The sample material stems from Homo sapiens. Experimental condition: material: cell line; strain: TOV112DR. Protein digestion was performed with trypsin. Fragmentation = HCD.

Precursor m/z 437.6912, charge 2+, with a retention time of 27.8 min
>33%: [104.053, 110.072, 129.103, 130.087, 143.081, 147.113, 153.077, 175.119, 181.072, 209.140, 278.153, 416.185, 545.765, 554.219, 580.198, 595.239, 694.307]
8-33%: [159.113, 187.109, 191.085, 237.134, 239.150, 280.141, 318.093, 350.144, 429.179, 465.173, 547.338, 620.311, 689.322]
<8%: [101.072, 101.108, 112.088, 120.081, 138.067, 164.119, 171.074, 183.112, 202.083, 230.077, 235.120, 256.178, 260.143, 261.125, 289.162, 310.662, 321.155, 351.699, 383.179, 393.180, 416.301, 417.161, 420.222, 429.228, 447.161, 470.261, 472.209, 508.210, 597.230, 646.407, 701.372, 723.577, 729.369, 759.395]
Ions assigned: 101.108 Imm-K, 104.053 Imm-M, 110.072 Imm-H, 129.103 y1-H2O, 130.087 y1-NH3, 147.113 y1, 153.077 a1, 159.113 internal VS-CO, 181.072 b1, 187.109 internal VS, 260.143 y2-H2O, 261.125 y2-NH3, 278.153 y2, 280.141 b2, 318.093 internal SDD, 393.180 y3, 417.161 internal VSDD, 429.179 precursor-NH3²⁺, 508.210 y4, 595.239 y5, 597.230 b5, 694.307 y6
Suggested sequence: (+43.01)-HVSDDMK [99%]
Modifications: carbamylation on the N-terminus
Molecular formula: C34H55N11O14S
Calculated monoisotopic mass: 873.3651 Da
Explained intensity: 56%
Bonds covered: 6 of 6
Protein match: Adenylyl cyclase-associated protein 1 (CAP1, Q01518)
Location: 273-279
Species: Homo sapiens
Measured neutral mass: 873.368 Da
Stretches of unproven order: none